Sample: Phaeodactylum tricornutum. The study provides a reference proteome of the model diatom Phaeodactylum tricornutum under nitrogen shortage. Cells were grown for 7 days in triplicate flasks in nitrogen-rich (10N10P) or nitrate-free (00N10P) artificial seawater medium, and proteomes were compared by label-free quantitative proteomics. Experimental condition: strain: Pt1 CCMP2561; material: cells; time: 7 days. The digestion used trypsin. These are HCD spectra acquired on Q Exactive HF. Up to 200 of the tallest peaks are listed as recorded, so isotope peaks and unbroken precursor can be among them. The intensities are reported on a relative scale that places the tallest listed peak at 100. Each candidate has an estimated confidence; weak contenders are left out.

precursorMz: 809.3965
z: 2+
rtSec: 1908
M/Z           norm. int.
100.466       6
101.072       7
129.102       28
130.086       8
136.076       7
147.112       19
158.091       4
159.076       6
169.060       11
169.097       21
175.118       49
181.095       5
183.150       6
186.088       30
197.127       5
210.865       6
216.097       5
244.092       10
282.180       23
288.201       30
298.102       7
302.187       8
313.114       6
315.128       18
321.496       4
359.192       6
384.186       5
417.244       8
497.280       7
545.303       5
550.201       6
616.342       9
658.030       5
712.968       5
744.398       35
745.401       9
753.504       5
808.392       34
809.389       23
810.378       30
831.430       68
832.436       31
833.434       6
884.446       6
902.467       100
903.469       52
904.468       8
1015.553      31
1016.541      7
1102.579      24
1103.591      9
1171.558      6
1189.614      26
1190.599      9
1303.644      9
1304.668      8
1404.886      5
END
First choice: ANENSSIASGAAQELR (confidence 99%)
Chemical formula: C64H108N22O27; Monoisotopic mass: 1616.7754 Da; Explained intensity: 69%; Bonds covered: 13 of 15; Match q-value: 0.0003; From protein: Proline dehydrogenase (PTTT1_LOCUS7017, A0A8J9RZQ4); Measured neutral mass: 1616.778 Da; Residues the ladder does not order: A1-N2, G10-A11
Explained peaks: y9 (902.467); y8 (831.430); y9 M+1 (903.469); y1 (175.118); y7 (744.398); y10 (1015.553); y8 M+1 (832.436); y2 (288.201); b2 (186.088); y12 (1189.614); y11 (1102.579); prec(2+) (809.389); b3 (315.128); b2-17 (169.060); int. NE (244.092); y11 M+1 (1103.591); y13 (1303.644); y7 M+1 (745.401); y5 (616.342); y3 (417.244); y9 M+2 (904.468); immonium Q (101.072); b3-17 (298.102); int. SSIA (359.192); y8 M+2 (833.434); int. AS (159.076); y9-18 (884.446); y4 (545.303); int. ASG (216.097); a2 (158.091)